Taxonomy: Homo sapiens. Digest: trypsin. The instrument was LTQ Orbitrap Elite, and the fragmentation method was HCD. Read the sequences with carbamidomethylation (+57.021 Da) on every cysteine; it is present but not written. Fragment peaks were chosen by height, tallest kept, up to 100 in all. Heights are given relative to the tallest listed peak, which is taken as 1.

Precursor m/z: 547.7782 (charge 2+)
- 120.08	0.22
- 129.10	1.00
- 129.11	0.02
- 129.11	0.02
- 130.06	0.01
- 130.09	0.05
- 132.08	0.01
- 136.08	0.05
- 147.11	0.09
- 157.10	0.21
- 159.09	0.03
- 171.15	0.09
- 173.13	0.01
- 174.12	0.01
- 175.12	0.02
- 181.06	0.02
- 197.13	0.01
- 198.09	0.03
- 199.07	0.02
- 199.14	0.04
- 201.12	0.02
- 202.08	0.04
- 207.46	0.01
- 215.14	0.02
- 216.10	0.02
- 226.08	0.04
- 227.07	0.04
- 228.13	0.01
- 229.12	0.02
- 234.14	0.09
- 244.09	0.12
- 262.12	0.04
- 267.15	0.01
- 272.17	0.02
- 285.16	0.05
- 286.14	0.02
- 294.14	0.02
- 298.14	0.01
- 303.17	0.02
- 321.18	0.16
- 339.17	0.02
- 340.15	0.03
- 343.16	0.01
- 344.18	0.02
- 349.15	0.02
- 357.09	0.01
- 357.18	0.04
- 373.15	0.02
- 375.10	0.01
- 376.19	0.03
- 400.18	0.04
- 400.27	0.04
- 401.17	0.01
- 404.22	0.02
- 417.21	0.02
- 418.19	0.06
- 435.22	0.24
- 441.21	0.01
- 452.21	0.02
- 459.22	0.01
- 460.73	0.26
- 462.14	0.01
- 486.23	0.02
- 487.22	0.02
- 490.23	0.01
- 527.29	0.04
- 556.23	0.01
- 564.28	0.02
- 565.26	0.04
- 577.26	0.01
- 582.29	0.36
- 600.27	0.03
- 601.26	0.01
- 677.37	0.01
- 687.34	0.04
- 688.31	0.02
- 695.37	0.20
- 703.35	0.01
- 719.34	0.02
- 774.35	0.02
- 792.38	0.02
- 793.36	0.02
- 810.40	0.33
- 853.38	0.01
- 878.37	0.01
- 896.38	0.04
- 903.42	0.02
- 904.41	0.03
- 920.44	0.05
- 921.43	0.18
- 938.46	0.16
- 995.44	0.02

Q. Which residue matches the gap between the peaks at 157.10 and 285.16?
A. It works out to 128.06, which fits glutamine (Q) (residue mass 128.06).

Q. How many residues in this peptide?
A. 10 residues in total.

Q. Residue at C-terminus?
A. Lysine (K)

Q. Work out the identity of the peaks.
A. 147.11 -> y1 +K, 234.14 -> y2 +S, 321.18 -> y3 +S, 435.22 -> y4 +N, 582.29 -> y5 +F, 695.37 -> y6 +L, 810.40 -> y7 +D, 938.46 -> y8 +Q, 157.10 -> b2 +GV, 285.16 -> b3 +Q, 400.18 -> b4 +D, 130.09 -> y1-NH3, 417.21 -> y4-H2O, 418.19 -> y4-NH3, 565.26 -> y5-NH3, 792.38 -> y7-H2O, 793.36 -> y7-NH3, 920.44 -> y8-H2O, 921.43 -> y8-NH3, 460.73 -> y8-H2O²⁺, 267.15 -> b3-H2O, 129.10 -> a2, 201.12 -> int(DL-CO), 202.08 -> int(NS), 216.10 -> int(QD-CO), 228.13 -> int(VQ), 229.12 -> int(DL), 244.09 -> int(QD), 262.12 -> int(FN), 343.16 -> int(VQD), 349.15 -> int(FNS), 357.18 -> int(QDL), 376.19 -> int(DLF), 490.23 -> int(DLFN), 120.08 -> F immonium

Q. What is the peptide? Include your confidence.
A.
#1 GVQDLFNSSK	99%

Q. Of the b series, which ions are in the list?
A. b2, b3 and b4.

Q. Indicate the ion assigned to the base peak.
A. m/z 129.10, ion a2, the first 2 residues (GV), charge 1+, minus CO.

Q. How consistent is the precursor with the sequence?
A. The calculated m/z is 547.7775, so the error is +1.3 ppm.